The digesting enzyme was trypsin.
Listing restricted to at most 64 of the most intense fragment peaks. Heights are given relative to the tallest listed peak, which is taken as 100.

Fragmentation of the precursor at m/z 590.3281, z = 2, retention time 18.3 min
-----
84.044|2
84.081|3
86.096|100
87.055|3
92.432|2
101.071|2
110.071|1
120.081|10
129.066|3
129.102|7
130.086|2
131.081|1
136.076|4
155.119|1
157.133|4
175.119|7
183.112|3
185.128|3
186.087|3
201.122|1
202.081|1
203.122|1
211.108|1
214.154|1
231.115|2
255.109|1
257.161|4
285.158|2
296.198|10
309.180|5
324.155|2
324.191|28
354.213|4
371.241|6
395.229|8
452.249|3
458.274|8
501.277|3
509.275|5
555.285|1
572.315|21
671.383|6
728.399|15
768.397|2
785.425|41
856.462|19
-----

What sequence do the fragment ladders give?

The precursor m/z of 590.3281 at charge 2+ translates to a neutral mass of 1178.642 Da.

y-ion ladder, read starting at the C-terminus, from H2O plus a proton (19.018):
y1 175.119: +156.101 = R
y3 371.241: +196.122 = a gap (could be P + V, in either order)
y4 458.274: +87.033 = S
y5 572.315: +114.041 = N
y6 671.383: +99.068 = V
y7 728.399: +57.016 = G
y8 785.425: +57.026 = G
y9 856.462: +71.037 = A
From the final y ion to the full peptide (MH+): 323.19 = a stretch of undetermined residues

The b ions, taken from the N-terminus, build up from a proton (1.007):
b? 211.108: +210.101 = a stretch of undetermined residues
b? 324.191: +113.083 = L/I
b? 395.229: +71.038 = A
b? 452.249: +57.020 = G
b? 509.275: +57.026 = G

These steps get as far as <210.101>LAGGVNS<196.122>R, leaving the gaps open. L = Leu or Ile.

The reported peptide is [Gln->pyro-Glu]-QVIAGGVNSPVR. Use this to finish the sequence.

210.101 = [Gln->pyro-Glu]-QV (calculated 210.100)
196.122 = PV (calculated 196.121)
Total: 1178.641 Da calculated, 1178.642 Da from the precursor.

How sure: confident, 99%
Ions assigned: 84.044 a(1), 86.096 L/I immonium, 87.055 N immonium, 101.071 Q immonium, 129.066 internal AG, 157.133 internal IA-CO, 175.119 y(1), 183.112 a(2), 185.128 internal IA, 186.087 internal AGG, 202.081 internal NS, 211.108 b(2), 257.161 y(2)-NH3, 285.158 internal AGGV, 296.198 a(3), 324.191 b(3), 354.213 y(3)-NH3, 371.241 y(3), 395.229 b(4), 452.249 b(5), 458.274 y(4), 509.275 b(6), 555.285 y(5)-NH3, 572.315 y(5), 671.383 y(6), 728.399 y(7), 768.397 y(8)-NH3, 785.425 y(8), 856.462 y(9)